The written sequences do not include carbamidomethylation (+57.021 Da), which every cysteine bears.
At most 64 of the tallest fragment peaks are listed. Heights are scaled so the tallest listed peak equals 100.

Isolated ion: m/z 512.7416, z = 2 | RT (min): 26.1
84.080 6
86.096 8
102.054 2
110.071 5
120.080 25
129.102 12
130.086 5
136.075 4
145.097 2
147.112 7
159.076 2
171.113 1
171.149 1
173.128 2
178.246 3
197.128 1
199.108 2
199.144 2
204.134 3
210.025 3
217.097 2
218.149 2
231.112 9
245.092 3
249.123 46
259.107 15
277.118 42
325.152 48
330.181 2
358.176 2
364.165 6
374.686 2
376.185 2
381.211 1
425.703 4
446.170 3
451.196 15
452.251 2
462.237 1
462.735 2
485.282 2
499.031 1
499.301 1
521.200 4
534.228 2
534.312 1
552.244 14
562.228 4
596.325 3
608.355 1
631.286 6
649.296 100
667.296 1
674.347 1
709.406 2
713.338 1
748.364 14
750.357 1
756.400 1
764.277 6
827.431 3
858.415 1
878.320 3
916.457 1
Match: EFVPTSCGK, probability 99%
Chemical formula: C44H69N11O15S
Calculated monoisotopic mass: 1023.4695 Da
Precursor error: -0.9 ppm
Explained intensity: 79%
Observed mass: 1023.469 Da
Peak assignments:
147.112	y1
204.134	y2
364.165	y3
451.196	y4
552.244	y5
649.296	y6
325.152	y6²⁺
748.364	y7
374.686	y7²⁺
277.118	b2
376.185	b3
129.102	y1-H2O
130.086	y1-NH3
217.097	y4-H2O²⁺
534.228	y5-H2O
631.286	y6-H2O
259.107	b2-H2O
358.176	b3-H2O
102.054	a1
249.123	a2
171.113	internal-PT-CO
197.128	internal-VP
199.108	internal-PT
446.170	internal-PTSC
84.080	immonium K-NH3
120.080	immonium F

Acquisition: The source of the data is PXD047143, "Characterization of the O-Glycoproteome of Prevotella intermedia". The sample derives from Prevotella intermedia ATCC 25611 = DSM 20706. Recorded for this sample: strain: ATCC 25611. Proteolysis: trypsin. Spectra from Orbitrap Fusion Lumos.